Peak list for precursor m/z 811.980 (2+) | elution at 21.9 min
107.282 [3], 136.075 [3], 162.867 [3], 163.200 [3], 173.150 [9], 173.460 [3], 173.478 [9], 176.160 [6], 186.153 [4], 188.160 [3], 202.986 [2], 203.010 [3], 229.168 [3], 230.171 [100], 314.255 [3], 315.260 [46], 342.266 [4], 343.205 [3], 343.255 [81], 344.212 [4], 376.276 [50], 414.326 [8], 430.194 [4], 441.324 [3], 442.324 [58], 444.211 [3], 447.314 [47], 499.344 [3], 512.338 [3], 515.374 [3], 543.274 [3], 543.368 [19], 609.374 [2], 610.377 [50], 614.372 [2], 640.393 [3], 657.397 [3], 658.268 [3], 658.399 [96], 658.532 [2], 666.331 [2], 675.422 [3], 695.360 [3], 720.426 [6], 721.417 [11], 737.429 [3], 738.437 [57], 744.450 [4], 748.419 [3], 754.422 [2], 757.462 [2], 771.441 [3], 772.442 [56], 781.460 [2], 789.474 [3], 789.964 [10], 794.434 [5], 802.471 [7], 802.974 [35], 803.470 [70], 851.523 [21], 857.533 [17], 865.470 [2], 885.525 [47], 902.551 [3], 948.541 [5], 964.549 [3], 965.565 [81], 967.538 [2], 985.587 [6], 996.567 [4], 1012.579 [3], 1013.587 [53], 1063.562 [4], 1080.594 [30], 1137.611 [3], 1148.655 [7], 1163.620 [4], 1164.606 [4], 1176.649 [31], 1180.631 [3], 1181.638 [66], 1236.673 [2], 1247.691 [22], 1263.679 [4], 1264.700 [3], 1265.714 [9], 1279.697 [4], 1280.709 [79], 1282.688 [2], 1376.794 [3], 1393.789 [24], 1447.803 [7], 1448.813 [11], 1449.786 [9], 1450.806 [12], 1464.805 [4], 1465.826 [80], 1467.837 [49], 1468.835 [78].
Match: [TMT6plex]-IVTDNIQYAK[TMT6plex], 99%
Modified residues: a TMT 6/10/11-plex tag on the N-terminus and a TMT 6/10/11-plex tag on K10
Monoisotopic mass: 1621.9445 Da
Intensity explained: 74%
Bond coverage: 9 of 9
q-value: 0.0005
Organism: Chlamydomonas reinhardtii
Observed mass: 1621.945 Da
Labelled peaks: 230.171 is tag ion, 658.399 is b4, 965.565 is y6, 343.255 is b1, 1280.709 is y9, 803.470 is precursor-NH3++, 1181.638 is y8, 442.324 is b2, 738.437 is y4, 772.442 is b5, 1013.587 is b7, 610.377 is y3, 376.276 is y1, 885.525 is b6, 447.314 is y2, 315.260 is a1, 802.974 is precursor-H2O++, 1176.649 is b8, 1080.594 is y7, 1247.691 is b9, 851.523 is y5, 543.368 is b3, 857.533 is a6, 721.417 is y4-NH3, 414.326 is a2, 1148.655 is a8, 985.587 is a7, 720.426 is y4-H2O, 948.541 is y6-NH3, 1063.562 is y7-NH3, 744.450 is a5, 1163.620 is y8-H2O, 1263.679 is y9-NH3, 996.567 is b7-NH3, 430.194 is internal-VTDN, 1164.606 is y8-NH3, 515.374 is a3, 640.393 is b4-H2O, 136.075 is immonium Y, 444.211 is internal-TDNI

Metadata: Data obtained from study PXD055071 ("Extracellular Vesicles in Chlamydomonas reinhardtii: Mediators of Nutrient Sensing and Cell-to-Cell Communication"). The material is from Chlamydomonas reinhardtii. Sample details: material: extracellular vesicles from culture medium. For digestion, trypsin was used. Instrument and fragmentation method: Orbitrap Fusion, HCD.